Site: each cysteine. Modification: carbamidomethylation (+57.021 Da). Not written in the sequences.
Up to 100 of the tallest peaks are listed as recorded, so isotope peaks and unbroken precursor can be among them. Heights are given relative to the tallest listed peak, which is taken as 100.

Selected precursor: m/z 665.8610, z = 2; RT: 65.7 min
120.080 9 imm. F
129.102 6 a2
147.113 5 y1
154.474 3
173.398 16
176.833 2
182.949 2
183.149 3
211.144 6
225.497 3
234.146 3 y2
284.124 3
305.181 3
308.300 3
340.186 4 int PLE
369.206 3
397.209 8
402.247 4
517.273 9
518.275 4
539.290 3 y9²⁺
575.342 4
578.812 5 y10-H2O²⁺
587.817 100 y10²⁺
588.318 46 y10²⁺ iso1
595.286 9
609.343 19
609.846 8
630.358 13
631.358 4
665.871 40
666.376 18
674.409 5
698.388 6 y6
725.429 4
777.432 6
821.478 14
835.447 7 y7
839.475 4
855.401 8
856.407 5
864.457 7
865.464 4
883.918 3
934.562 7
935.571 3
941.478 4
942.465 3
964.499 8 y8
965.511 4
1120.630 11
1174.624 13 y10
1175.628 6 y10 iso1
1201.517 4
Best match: GVPLEHGLFFSK
Reliability: secure
Mods: none
Formula: C64H95N15O16
Calculated mass: 1329.7081 Da
Precursor mass error: -0.5 ppm
Explained intensity: 44%
Backbone bonds with an ion: 7 of 11
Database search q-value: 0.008
Protein match: 2-oxoisovalerate dehydrogenase subunit alpha (bkdA, A0A0D8FVA3)
Protein positions: 98-109
Taxon: Ferrimicrobium acidiphilum
Measured neutral mass: 1329.707 Da
Order taken from the database: G1-V2, G7-F10
Likely also present: LPDALFVIDTVK/2 at m/z 665.88, with b2 211.144, b4 397.209, y5 575.342, y6 674.409, y7 821.478, y8 934.562, y10 1120.630

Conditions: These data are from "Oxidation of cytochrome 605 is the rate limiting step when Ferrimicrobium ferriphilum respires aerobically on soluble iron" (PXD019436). Material from Ferrimicrobium acidiphilum DSM 19497 was analysed. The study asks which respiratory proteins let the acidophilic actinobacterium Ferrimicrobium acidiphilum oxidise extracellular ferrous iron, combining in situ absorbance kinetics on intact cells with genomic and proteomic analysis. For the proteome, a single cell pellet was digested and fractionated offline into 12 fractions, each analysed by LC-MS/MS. Recorded for this sample: run type: fraction series; strain: DSM 19497; material: cells; fraction: basic reverse phase fraction 01. The sample was digested using trypsin. MS instrument: Orbitrap Fusion | fragmentation: HCD.